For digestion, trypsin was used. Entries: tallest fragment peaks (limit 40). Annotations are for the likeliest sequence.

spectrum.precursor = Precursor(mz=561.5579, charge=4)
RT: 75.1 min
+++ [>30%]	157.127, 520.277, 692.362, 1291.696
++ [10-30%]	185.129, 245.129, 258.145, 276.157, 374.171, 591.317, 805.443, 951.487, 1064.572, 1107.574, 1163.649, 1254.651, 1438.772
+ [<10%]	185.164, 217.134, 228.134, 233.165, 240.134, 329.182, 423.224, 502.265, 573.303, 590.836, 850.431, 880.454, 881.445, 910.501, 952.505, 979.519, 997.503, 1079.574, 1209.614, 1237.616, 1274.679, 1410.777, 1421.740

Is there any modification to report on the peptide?
No, nothing to report.

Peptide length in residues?
A total of 20 residues.

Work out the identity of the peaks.
276.157 [y2], 423.224 [y3], 520.277 [y4], 591.317 [y5], 692.362 [y6], 805.443 [y7], 952.505 [y8], 185.129 [b2], 329.182 [b4], 951.487 [b9], 1064.572 [b10], 1163.649 [b11], 1291.696 [b12], 1438.772 [b13], 258.145 [y2-H2O], 502.265 [y4-H2O], 573.303 [y5-H2O], 1274.679 [b12-NH3], 1410.777 [a13], 217.134 [int PF-CO], 228.134 [int VQ], 245.129 [int PF], 374.171 [int PFE]

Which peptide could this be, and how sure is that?
1) ALGSLDKHELVQFITAPFEK, confident, 99%

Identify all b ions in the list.
b2, b4, b9, b10, b11, b12 and b13.

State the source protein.
Xaa-Pro dipeptidyl-peptidase C-terminal domain-containing protein (SMACR_02688, A0A8S9A2I5), residues 450 to 469.